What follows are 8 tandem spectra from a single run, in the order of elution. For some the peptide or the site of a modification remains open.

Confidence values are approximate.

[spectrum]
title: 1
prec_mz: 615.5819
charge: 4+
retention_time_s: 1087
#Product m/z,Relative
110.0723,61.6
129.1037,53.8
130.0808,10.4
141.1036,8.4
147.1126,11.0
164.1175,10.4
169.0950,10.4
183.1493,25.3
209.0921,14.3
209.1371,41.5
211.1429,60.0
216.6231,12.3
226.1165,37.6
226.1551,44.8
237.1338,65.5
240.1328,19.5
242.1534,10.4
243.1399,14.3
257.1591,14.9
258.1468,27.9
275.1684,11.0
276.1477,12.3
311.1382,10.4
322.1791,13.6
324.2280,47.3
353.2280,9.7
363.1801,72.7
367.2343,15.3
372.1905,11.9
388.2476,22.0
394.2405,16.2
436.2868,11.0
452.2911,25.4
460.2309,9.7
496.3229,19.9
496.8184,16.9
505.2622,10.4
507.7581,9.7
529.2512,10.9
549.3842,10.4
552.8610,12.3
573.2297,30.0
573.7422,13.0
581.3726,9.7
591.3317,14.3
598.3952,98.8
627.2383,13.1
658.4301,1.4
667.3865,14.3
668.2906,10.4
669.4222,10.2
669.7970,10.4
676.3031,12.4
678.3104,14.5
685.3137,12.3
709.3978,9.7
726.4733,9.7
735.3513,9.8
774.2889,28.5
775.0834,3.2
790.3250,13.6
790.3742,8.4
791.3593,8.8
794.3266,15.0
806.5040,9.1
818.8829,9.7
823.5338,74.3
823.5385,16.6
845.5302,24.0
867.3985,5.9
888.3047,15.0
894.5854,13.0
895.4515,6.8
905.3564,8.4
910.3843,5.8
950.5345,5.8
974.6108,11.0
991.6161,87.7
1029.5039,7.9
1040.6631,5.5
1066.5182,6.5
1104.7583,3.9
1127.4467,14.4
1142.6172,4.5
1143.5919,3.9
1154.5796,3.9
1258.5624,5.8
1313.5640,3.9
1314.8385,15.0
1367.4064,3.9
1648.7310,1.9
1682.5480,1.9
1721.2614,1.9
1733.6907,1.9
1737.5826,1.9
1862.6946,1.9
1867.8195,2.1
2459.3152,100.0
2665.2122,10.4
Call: HVGS(+79.97)PSENKEPLLPAPKPILQK
Match confidence: 0.95
Monoisotopic mass: 2458.2985 Da
Precursor mass error: -0.0 ppm
Explained intensity: 63%
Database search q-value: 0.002
Precursor neutral mass: 2458.298 Da
Fragment matches:
147.11	y1
275.17	y2
598.40	y5
726.47	y6
823.54	y7
894.59	y8
991.62	y9
496.32	y9²⁺
552.86	y10²⁺
1314.84	y12
237.13	b2
774.29	b7
573.23	b10²⁺
678.31	b12²⁺
818.88	b15²⁺
129.10	y1-H2O
257.16	y2-H2O
258.15	y2-NH3
581.37	y5-NH3
806.50	y7-NH3
974.61	y9-NH3
276.15	b3-H2O
363.18	b4-H3PO4
460.23	b5-H3PO4
627.24	b6-H2O
676.30	b7-H3PO4
1127.45	b10-H2O
669.80	b12-NH3²⁺
209.14	a2
2459.32	parent
141.10	internal PA-CO
169.10	internal PA
183.15	internal PL-CO
211.14	internal PL
226.16	internal PK
324.23	internal PLL
685.31	internal PSENKE
110.07	imm H

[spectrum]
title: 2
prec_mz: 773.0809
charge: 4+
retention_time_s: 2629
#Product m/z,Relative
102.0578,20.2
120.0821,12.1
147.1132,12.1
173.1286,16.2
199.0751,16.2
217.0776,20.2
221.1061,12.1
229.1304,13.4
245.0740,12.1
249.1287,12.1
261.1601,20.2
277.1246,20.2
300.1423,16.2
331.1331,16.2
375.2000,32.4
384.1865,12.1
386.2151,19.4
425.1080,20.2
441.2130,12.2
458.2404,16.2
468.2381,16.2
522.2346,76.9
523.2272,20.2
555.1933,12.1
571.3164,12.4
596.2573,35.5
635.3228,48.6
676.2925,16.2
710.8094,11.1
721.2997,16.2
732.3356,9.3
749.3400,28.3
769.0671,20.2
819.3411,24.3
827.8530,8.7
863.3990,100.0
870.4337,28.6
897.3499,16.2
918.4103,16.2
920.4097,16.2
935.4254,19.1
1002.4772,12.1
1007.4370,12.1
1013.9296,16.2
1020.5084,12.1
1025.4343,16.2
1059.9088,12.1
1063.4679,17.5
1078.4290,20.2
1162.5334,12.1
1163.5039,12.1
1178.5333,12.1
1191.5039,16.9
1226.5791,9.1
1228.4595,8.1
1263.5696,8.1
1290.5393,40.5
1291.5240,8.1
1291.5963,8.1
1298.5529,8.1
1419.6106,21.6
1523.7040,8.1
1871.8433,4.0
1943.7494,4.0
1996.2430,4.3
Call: RHFC(+305.07)GTALVEFSEEDEANNIM(+15.99)NNK
Match confidence: 0.35
Close rivals: other (confidence 0.65)
Precursor neutral mass: 3088.294 Da
Fragment matches:
147.11	y1
261.16	y2
375.20	y3
522.23	y4
635.32	y5
863.40	y7
1063.47	y9
1178.53	y10
1078.43	b7
1191.50	b8
596.26	b8²⁺
1419.61	b10
1013.93	b15²⁺
676.29	b15³⁺
458.24	y4-CH4SO
732.34	y6-NH3
1290.54	y11-NH3
120.08	imm F

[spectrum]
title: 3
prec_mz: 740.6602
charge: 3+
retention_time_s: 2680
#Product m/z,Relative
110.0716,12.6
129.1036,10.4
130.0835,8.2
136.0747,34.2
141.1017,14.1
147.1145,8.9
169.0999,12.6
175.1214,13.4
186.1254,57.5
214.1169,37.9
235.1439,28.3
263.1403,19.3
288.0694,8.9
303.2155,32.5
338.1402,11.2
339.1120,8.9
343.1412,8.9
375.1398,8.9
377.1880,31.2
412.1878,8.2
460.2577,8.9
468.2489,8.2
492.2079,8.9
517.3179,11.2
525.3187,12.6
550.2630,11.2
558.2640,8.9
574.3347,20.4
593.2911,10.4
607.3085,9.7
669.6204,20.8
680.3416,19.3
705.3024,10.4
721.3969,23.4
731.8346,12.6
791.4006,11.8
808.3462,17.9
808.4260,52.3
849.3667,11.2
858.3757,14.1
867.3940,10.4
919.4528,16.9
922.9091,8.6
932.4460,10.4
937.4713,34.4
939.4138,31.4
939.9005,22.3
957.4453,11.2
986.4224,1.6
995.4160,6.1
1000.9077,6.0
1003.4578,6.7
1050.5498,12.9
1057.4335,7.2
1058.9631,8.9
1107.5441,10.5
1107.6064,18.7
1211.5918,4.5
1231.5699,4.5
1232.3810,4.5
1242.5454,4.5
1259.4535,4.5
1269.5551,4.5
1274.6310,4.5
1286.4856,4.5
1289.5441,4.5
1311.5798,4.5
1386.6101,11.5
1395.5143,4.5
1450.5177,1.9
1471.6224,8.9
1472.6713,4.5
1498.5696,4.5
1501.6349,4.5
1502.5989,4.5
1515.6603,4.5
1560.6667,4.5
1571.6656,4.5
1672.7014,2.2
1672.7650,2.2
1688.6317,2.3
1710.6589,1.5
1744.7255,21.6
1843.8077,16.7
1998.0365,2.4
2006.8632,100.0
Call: NVYVNDC(+305.07)GLESFGVDRK
Match confidence: 0.85
Close rivals: other (confidence 0.15)
Monoisotopic mass: 2218.9623 Da
Precursor mass error: -1.6 ppm
Explained intensity: 52%
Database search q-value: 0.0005
Precursor neutral mass: 2218.959 Da
Fragment matches:
147.11	y1
303.22	y2
517.32	y4
574.33	y5
721.40	y6
808.43	y7
937.47	y8
1050.55	y9
1515.66	y11
1744.73	y13
1843.81	y14
2006.86	y15
214.12	b2
377.19	b3
129.10	y1-H2O
791.40	y7-NH3
919.45	y8-H2O
995.42	y15-NH3²⁺
1395.51	b10-NH3
186.13	a2
235.14	internal VY-CO
263.14	internal VY
492.21	internal YVND
136.07	imm Y

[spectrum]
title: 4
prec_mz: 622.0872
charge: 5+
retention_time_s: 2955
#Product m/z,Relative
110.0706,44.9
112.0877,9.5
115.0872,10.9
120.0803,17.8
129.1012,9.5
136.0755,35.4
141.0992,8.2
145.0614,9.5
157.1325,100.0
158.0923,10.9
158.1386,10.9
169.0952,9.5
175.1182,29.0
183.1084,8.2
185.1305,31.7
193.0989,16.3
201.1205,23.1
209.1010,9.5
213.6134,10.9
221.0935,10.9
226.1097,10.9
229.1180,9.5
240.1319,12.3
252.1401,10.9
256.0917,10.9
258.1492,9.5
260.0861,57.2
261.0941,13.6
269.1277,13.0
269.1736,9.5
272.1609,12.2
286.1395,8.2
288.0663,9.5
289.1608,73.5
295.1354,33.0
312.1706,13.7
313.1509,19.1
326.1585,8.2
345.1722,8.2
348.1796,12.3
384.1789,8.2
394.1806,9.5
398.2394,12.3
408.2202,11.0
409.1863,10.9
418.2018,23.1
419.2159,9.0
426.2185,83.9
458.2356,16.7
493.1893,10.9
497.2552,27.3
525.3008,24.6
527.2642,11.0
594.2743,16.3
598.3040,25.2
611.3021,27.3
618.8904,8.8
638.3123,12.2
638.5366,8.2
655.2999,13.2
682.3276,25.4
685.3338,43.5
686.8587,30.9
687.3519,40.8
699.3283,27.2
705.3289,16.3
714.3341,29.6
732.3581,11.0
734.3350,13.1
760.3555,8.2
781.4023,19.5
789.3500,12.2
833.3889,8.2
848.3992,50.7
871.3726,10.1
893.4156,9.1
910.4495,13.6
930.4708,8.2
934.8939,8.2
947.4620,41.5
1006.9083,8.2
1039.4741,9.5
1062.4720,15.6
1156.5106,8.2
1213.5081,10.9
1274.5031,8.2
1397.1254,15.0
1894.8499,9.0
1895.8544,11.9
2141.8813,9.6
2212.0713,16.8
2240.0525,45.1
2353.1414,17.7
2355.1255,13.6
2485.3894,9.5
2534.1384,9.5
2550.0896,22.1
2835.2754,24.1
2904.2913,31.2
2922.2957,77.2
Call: ALSGDLGYEENC(+305.07)RRVVEEVANAHGGR
Match confidence: 0.80
Close rivals: other (confidence 0.20)
Precursor neutral mass: 3105.400 Da
Fragment matches:
175.12	y1
289.16	y3
426.22	y4
213.61	y4²⁺
497.26	y5
611.30	y6
682.33	y7
781.40	y8
910.45	y9
1039.47	y10
734.34	y17³⁺
2550.09	y20
2835.28	y23
2922.30	y24
185.13	b2
272.16	b3
158.09	y1-NH3
409.19	y4-NH3
594.27	y6-NH3
893.42	y9-NH3
1156.51	y18-H2O²⁺
2904.29	y24-H2O
157.13	a2
260.09	internal SGD
286.14	internal GDL
394.18	internal ANAH
110.07	imm H
112.09	imm R-NH3
136.08	imm Y

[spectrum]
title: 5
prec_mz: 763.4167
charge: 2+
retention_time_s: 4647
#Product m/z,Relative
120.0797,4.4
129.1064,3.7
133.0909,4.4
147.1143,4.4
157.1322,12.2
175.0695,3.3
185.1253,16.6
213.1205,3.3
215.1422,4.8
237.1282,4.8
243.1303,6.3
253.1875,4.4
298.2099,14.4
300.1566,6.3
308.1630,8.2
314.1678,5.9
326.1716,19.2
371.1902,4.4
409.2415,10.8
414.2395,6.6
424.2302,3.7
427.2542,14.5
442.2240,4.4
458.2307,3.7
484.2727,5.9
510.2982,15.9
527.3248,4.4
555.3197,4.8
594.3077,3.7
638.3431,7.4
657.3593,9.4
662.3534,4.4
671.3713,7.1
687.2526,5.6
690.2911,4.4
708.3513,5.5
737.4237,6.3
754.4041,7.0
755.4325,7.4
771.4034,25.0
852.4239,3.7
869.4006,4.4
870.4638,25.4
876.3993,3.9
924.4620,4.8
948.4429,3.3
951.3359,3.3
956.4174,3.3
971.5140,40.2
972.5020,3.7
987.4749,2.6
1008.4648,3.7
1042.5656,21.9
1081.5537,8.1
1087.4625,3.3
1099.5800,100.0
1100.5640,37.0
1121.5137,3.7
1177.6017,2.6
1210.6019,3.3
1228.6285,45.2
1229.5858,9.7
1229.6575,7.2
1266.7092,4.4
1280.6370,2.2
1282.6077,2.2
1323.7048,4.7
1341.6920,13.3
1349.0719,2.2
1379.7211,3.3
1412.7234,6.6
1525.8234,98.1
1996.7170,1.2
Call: LALEGATVNFTYVK
Match confidence: 0.99
Monoisotopic mass: 1524.8188 Da
Precursor mass error: +0.0 ppm
Explained intensity: 76%
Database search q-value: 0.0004
Precursor neutral mass: 1524.819 Da
Fragment matches:
147.11	y1
409.24	y3
510.30	y4
657.36	y5
771.40	y6
870.46	y7
971.51	y8
1042.57	y9
1099.58	y10
1228.63	y11
1341.69	y12
1412.72	y13
185.13	b2
298.21	b3
427.25	b4
484.27	b5
555.32	b6
755.43	b8
1280.64	b12
1379.72	b13
1081.55	y10-H2O
1210.60	y11-H2O
1323.70	y12-H2O
662.35	y12-H2O²⁺
638.34	b7-H2O
737.42	b8-H2O
1100.56	b11-NH3
157.13	a2
754.40	parent-H2O²⁺
1525.82	parent
300.16	internal LEG
314.17	internal ALE
371.19	internal ALEG
120.08	imm F

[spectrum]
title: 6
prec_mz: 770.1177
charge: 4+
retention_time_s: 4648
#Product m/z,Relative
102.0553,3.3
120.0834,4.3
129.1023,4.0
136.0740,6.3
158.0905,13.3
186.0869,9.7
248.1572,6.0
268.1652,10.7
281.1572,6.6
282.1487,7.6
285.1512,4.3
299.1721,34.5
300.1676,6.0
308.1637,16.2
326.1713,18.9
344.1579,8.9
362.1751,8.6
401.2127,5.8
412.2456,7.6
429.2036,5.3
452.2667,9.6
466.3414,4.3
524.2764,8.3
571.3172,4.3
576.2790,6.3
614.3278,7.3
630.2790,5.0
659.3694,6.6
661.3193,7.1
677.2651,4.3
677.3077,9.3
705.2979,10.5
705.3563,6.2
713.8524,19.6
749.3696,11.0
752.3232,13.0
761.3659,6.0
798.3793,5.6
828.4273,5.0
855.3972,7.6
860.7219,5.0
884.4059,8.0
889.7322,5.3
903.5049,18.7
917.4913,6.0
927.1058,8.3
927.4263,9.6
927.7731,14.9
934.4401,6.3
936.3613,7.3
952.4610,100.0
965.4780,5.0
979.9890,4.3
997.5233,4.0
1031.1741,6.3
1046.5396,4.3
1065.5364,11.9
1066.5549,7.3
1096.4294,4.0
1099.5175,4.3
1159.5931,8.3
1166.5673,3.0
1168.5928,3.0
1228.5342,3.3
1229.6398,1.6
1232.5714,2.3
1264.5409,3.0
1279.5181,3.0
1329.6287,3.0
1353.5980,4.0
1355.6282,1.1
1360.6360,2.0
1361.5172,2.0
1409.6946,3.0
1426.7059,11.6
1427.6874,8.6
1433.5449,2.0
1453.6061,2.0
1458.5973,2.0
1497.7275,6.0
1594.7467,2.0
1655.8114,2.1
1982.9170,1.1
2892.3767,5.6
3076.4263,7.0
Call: NALLSDVC(+305.07)ISTSAAPTYLPGHHFETK
Match confidence: 0.80
Close rivals: other (confidence 0.20)
Precursor neutral mass: 3076.442 Da
Fragment matches:
248.16	y2
524.28	y4
661.32	y5
798.38	y6
855.40	y7
952.46	y8
1065.54	y9
1426.71	y12
713.85	y12²⁺
1497.73	y13
749.37	y13²⁺
1655.81	y15
828.43	y15²⁺
1232.57	y20²⁺
927.11	y23³⁺
2892.38	y24
186.09	b2
299.17	b3
129.10	y1-H2O
934.44	y8-H2O
1409.69	y12-NH3
705.36	y12-NH3²⁺
281.16	b3-H2O
282.15	b3-NH3
158.09	a2
268.17	internal LPG
102.06	imm E
120.08	imm F
136.07	imm Y

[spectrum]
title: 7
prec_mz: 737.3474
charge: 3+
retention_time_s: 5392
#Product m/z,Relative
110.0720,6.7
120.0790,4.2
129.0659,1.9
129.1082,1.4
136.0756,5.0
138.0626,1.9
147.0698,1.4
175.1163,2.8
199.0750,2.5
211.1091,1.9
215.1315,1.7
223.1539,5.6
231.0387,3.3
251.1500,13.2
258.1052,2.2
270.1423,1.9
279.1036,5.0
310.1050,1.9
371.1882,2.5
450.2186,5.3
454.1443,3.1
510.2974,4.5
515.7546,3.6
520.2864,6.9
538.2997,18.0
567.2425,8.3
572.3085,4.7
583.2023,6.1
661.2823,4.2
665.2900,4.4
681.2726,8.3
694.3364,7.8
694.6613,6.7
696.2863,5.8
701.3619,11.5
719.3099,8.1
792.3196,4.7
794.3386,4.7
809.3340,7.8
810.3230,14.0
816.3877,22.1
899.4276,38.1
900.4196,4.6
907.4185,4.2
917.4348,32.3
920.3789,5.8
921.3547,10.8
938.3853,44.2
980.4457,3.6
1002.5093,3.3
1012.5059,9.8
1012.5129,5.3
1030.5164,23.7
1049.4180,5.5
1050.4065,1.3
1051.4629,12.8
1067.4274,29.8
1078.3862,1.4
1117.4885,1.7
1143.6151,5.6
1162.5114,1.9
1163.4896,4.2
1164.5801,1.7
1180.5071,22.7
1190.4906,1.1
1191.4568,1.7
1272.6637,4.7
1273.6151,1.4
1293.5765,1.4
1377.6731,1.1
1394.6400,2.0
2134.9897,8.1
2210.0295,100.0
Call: HLSSLYDTLLEQNLC(+305.07)R
Match confidence: 0.90
Monoisotopic mass: 2209.0144 Da
Precursor mass error: +2.7 ppm
Explained intensity: 74%
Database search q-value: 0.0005
Precursor neutral mass: 2209.020 Da
Fragment matches:
175.12	y1
583.20	y2
696.29	y3
810.32	y4
938.39	y5
1067.43	y6
1180.51	y7
1293.58	y8
1394.64	y9
980.45	y14²⁺
251.15	b2
538.30	b5
701.36	b6
816.39	b7
917.43	b8
1030.52	b9
515.75	b9²⁺
1143.62	b10
572.31	b10²⁺
1272.66	b11
921.35	y5-NH3
1049.42	y6-H2O
1050.41	y6-NH3
1162.51	y7-H2O
1163.49	y7-NH3
520.29	b5-H2O
899.43	b8-H2O
450.22	b8-H2O²⁺
1012.51	b9-H2O
223.15	a2
2210.03	parent
110.07	imm H
136.08	imm Y

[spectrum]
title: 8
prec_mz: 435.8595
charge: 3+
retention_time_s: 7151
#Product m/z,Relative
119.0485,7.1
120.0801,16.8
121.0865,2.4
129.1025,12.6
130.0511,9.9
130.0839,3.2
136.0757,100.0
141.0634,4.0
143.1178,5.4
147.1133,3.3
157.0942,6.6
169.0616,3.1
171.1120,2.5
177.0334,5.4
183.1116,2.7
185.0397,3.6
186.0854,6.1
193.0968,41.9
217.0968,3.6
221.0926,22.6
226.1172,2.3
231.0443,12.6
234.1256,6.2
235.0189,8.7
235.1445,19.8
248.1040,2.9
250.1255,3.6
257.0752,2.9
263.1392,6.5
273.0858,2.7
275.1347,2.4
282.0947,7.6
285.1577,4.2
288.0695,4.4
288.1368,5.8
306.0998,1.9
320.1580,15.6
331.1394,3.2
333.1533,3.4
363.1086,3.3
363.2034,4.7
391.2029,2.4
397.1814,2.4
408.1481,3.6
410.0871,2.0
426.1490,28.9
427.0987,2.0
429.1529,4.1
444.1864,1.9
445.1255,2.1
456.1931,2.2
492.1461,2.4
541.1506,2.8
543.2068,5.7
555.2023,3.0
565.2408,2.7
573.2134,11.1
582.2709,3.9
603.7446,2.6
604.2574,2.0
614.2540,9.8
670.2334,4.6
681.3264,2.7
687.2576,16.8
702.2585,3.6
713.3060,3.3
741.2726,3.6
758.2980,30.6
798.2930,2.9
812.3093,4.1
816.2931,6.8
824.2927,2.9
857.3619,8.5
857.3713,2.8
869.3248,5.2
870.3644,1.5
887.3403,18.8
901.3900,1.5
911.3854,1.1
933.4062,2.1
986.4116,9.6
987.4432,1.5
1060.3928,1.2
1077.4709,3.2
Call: VGYVANFC(+305.07)K
Match confidence: 0.65
Close rivals: other (confidence 0.35)
Precursor neutral mass: 1304.557 Da
Fragment matches:
147.11	y1
702.26	y3
816.29	y4
887.34	y5
986.41	y6
603.74	y8²⁺
157.09	b2
320.16	b3
130.08	y1-NH3
798.29	y4-H2O
129.10	a2
333.15	internal ANF
120.08	imm F
136.08	imm Y

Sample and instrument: Sample conditions: organism: Hordeum vulgare; strain: Golden Promise; material: embryo; extract: phosphopeptide enrichment (HAMMOC, titania). Proteins were cut into peptides with trypsin. Note that the instrument was TripleTOF 5600.